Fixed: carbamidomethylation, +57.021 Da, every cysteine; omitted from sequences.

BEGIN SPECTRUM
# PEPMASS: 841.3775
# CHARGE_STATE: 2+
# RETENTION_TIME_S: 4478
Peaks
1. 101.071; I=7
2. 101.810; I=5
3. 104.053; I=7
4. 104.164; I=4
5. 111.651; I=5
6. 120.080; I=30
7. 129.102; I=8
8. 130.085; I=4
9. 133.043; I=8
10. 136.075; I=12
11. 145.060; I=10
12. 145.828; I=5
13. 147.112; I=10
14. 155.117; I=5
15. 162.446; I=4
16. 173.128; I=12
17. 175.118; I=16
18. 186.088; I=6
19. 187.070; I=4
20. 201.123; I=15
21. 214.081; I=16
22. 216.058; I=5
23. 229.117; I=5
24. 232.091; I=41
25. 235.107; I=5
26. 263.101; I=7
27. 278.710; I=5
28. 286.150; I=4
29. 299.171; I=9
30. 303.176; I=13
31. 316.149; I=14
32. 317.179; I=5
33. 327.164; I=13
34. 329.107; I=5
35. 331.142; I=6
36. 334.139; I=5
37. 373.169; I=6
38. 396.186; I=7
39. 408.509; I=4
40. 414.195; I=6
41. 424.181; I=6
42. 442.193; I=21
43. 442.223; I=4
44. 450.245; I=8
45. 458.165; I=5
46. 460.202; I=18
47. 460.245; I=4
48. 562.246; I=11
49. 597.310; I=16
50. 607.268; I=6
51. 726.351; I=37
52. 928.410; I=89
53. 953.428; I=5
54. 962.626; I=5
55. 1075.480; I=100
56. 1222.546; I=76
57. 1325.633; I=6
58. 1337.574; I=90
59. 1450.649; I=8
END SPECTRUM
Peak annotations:
175.118: y1+
303.176: y2+
450.245: y3+
597.310: y4+
726.351: y5+
928.410: y7+
1075.480: y8+
1222.546: y9+
1337.574: y10+
1450.649: y11+
145.060: b2+
232.091: b3+
460.202: b5+
607.268: b6+
286.150: y2-NH3+
214.081: b3-H2O+
327.164: b4-H2O+
442.193: b5-H2O+
173.128: int. SL-CO
201.123: int. SL
229.117: int. LD
235.107: int. FS
263.101: int. DF
316.149: int. SLD
373.169: int. GSLD
424.181: int. EFF
101.071: imm. Q
120.080: imm. F
Candidate: SGSLDFFSDEFFQR
Match probability: 99%
Other candidates: none in contention
PTMs: none
Theoretical neutral mass: 1680.7420 Da
Mass error: -0.9 ppm
Intensity explained: 79%
Bonds covered: 11 of 13
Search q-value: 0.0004
Measured neutral mass: 1680.740 Da

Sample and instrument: organism=Actinia fragacea. Conditions of this sample: extract: SDT buffer protein extract, trypsin digest. Cleaved with trypsin. MS/MS acquired on Q Exactive HF.